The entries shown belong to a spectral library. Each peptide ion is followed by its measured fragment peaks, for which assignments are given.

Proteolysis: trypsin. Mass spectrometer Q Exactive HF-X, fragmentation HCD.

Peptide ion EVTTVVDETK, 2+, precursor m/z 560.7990
-----
102.057: I = 6 [a1]
129.104: I = 23 [y1-H2O]
130.088: I = 10 [y1-NH3]
147.115: I = 16 [y1]
155.120: I = 6
156.104: I = 5
157.099: I = 6
157.136: I = 22
167.084: I = 4
173.131: I = 10
175.109: I = 11 [TT-CO internal]
183.115: I = 40
185.095: I = 14 [TT-H2O internal]
185.131: I = 30
186.089: I = 12
200.142: I = 44
201.126: I = 100 [a2]
203.105: I = 11 [TT internal]
211.110: I = 15 [b2-H2O]
215.141: I = 6
228.138: I = 8
229.121: I = 25 [b2]
240.137: I = 7
243.137: I = 7
248.164: I = 27 [y2]
262.143: I = 19
284.163: I = 11
285.161: I = 6
294.150: I = 6
300.937: I = 6
302.176: I = 4 [a3]
312.159: I = 16 [b3-H2O]
359.198: I = 9 [y3-H2O]
367.202: I = 5
377.183: I = 20
378.191: I = 4
395.198: I = 34
413.210: I = 10 [b4-H2O]
415.722: I = 8
428.730: I = 5
464.206: I = 11
492.236: I = 32 [y4]
494.269: I = 9
533.782: I = 4
534.283: I = 4
591.306: I = 70 [y5]
661.299: I = 5
678.331: I = 4
690.375: I = 45 [y6]
694.297: I = 16
715.383: I = 5
724.327: I = 5
773.414: I = 4 [y7-H2O]
779.377: I = 7
791.426: I = 29 [y7]
805.332: I = 5
823.342: I = 14
830.410: I = 17
837.407: I = 5
892.474: I = 50 [y8]
894.406: I = 21
936.429: I = 15
1007.461: I = 14
1017.474: I = 4
-----
Assignment confidence: very strong

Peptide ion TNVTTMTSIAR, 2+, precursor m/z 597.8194
-----
101.072: I = 5
104.055: I = 7 [immonium M]
110.073: I = 9
113.073: I = 5
120.083: I = 7
129.068: I = 9
129.104: I = 32
130.088: I = 10
131.083: I = 8
136.077: I = 31
147.115: I = 15
157.136: I = 12
159.079: I = 7
159.115: I = 20
166.088: I = 5
171.079: I = 5
172.074: I = 5
175.121: I = 17 [y1]
183.115: I = 5 [VT-H2O internal]
186.126: I = 5
187.110: I = 10
188.105: I = 5 [a2]
199.074: I = 5 [b2-NH3]
201.126: I = 8 [VT internal]
205.101: I = 5
210.090: I = 5
216.101: I = 100 [b2]
217.139: I = 14
228.101: I = 9
229.121: I = 11
236.044: I = 7
250.122: I = 22
270.148: I = 6
278.118: I = 5
315.170: I = 16 [b3]
345.220: I = 6
355.165: I = 4
391.200: I = 7
399.189: I = 6 [b4-NH3]
407.705: I = 6
446.278: I = 7 [y4]
475.237: I = 5
484.210: I = 7
504.284: I = 13
534.276: I = 7
546.307: I = 7
547.329: I = 14 [y5]
567.309: I = 9
580.294: I = 5
588.791: I = 6
589.301: I = 6 [prec-NH3²⁺]
659.388: I = 4
678.370: I = 22 [y6]
738.401: I = 8
739.408: I = 14
760.440: I = 7
779.418: I = 44 [y7]
850.387: I = 34
880.466: I = 74 [y8]
918.511: I = 18
949.458: I = 10
950.474: I = 12
979.538: I = 30 [y9]
1036.492: I = 18
-----
Assignment confidence: very strong